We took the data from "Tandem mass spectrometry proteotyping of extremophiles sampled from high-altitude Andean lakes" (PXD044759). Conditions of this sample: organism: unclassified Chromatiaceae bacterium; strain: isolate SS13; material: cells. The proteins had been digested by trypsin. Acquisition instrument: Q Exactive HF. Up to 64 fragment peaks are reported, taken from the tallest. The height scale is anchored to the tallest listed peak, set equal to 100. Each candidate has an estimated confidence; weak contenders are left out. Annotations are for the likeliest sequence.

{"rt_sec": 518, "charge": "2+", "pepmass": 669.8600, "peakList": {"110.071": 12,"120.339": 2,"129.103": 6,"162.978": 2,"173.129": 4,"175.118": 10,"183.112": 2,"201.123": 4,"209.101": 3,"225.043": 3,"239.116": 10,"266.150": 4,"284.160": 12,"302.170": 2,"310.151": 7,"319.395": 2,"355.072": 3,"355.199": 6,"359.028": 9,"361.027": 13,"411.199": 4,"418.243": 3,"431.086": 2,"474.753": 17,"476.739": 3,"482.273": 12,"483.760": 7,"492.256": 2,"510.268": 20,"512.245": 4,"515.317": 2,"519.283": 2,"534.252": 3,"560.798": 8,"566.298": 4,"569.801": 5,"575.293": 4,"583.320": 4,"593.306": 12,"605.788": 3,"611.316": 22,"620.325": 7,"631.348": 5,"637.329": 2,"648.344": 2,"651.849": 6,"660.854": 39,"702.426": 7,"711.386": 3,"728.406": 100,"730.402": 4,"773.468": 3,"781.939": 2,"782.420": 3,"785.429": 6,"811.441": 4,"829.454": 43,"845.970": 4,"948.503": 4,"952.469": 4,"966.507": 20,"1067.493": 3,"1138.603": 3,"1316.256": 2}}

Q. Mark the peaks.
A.
m/z 175.118: y(1) +R
m/z 631.348: y(7)
m/z 728.406: y(8) +P
m/z 829.454: y(9) +T
m/z 966.507: y(10) +H
m/z 483.760: y(10)++
m/z 519.283: y(11)++ +A
m/z 1138.603: y(12) +T
m/z 569.801: y(12)++
m/z 620.325: y(13)++ +T
m/z 201.123: b(2) +VT
m/z 302.170: b(3) +T
m/z 510.268: b(5) +AH
m/z 611.316: b(6) +T
m/z 711.386: y(8)-NH3
m/z 811.441: y(9)-H2O
m/z 948.503: y(10)-H2O
m/z 474.753: y(10)-H2O++
m/z 560.798: y(12)-H2O++
m/z 183.112: b(2)-H2O
m/z 284.160: b(3)-H2O
m/z 355.199: b(4)-H2O
m/z 492.256: b(5)-H2O
m/z 593.306: b(6)-H2O
m/z 173.129: a(2)
m/z 482.273: a(5)
m/z 583.320: a(6)
m/z 660.854: prec-H2O++
m/z 239.116: int. HT
m/z 310.151: int. TAH
m/z 411.199: int. TTAH
m/z 110.071: imm H

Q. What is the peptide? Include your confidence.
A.
1. VTTAHTPGGTGALR (prob. 0.99)

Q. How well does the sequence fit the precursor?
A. Error +0.2 ppm vs. calculated m/z 669.8599.

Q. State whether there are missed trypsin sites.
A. None present.

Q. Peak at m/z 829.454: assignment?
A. It is y(9) at m/z 829.454: the last 9 residues (TPGGTGALR), charge 1+.

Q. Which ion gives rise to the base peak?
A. Peak m/z 728.406 -> y(8): the last 8 residues (PGGTGALR), charge 1+.